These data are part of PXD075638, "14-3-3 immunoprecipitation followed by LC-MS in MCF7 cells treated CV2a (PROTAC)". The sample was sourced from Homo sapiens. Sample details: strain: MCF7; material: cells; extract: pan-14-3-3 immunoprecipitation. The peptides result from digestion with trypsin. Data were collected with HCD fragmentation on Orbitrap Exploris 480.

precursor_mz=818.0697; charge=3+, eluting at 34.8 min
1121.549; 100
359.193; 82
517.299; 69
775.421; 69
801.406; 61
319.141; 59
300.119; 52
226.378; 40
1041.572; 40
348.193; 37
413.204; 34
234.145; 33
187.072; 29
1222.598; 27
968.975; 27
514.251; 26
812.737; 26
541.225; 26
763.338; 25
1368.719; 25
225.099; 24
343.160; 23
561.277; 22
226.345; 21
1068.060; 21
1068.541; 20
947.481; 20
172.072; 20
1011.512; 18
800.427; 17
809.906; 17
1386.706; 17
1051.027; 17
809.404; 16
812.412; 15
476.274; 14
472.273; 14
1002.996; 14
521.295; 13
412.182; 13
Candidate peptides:
  HSQPSPEPHSPTEPPAWGSSIVK, probability 0.60
  none of these, probability 0.40
Ions assigned:
225.10  b2
521.30  y10 2+
763.34  b7
1041.57  y10
1368.72  y13